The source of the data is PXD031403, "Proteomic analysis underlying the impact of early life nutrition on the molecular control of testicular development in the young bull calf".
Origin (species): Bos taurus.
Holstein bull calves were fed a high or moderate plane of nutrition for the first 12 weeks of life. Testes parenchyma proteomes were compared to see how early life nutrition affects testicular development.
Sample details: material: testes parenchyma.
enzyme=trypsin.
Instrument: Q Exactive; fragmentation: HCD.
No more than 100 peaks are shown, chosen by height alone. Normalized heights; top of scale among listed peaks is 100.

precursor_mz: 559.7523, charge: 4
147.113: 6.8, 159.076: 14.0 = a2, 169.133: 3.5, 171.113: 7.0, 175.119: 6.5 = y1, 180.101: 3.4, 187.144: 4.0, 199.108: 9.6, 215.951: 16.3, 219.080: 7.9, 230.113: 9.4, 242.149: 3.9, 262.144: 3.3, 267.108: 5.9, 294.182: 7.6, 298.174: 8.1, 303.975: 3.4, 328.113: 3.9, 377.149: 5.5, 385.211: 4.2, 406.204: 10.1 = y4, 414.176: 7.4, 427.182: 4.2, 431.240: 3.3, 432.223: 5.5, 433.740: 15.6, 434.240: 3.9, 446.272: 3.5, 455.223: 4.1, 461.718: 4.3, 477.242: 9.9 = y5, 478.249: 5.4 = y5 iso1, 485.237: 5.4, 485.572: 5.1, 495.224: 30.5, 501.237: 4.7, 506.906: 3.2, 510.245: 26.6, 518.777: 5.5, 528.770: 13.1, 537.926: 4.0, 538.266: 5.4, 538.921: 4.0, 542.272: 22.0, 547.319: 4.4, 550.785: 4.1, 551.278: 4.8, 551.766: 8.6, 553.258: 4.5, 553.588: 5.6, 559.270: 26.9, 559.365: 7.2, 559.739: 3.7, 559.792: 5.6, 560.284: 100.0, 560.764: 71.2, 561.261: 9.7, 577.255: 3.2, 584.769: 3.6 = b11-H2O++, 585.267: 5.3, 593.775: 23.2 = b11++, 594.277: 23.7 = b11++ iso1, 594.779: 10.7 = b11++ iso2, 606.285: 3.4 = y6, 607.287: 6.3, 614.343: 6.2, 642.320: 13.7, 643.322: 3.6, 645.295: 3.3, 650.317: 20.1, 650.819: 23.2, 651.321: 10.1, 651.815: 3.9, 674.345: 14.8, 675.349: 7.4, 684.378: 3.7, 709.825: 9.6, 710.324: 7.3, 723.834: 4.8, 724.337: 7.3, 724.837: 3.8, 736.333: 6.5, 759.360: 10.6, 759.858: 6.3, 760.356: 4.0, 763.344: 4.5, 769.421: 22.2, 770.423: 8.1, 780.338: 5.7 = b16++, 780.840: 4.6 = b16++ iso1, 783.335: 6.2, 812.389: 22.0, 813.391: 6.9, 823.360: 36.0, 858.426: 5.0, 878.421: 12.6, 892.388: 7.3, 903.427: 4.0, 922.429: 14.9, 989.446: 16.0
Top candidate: GEDTEIHPHGLGGSGDAEASSGR [90%]
Modified residues: none | Elemental formula: C89H138N30O38 | Calculated monoisotopic mass: 2234.9788 Da | Precursor mass error: +0.6 ppm | Cleavages seen: 6 of 22 | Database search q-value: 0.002 | Observed mass: 2234.980 Da | Residues the ladder does not order: G1-L11, G12-D16, S20-G22